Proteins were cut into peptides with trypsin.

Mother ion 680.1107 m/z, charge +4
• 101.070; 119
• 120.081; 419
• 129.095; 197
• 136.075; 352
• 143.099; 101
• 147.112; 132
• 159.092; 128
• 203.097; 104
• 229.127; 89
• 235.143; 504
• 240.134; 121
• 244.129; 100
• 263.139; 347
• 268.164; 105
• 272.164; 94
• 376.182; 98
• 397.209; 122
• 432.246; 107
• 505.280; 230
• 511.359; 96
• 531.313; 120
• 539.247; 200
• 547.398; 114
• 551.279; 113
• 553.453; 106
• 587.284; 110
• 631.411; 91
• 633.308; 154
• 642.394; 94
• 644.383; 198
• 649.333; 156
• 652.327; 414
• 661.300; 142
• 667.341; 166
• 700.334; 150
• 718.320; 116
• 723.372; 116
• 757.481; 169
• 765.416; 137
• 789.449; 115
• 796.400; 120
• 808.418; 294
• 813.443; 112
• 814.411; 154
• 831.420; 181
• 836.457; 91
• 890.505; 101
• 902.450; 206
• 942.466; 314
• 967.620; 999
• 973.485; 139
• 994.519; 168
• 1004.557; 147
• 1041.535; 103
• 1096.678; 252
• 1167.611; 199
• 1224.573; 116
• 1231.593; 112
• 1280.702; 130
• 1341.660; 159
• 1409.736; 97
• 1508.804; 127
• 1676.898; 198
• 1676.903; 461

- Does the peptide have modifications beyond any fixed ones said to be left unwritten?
  None to report.

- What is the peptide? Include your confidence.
  LHLESSFQVPAVELYNTFIEKPR - 0.98

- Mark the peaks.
  642.394 = y5, 789.449 = y6 +F, 890.505 = y7 +T, 1004.557 = y8 +N, 1167.611 = y9 +Y, 1280.702 = y10 +L, 1409.736 = y11 +E, 1508.804 = y12 +V, 1676.903 = y14 +PA, 667.341 = b6, 814.411 = b7 +F, 942.466 = b8 +Q, 1041.535 = b9 +V, 649.333 = b6-H2O, 796.400 = b7-H2O, 268.164 = int(VPA), 397.209 = int(PAVE), 101.070 = immonium Q, 120.081 = immonium F, 136.075 = immonium Y

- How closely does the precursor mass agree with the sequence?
  The m/z should be 680.1129 in theory, so the error is -3.2 ppm.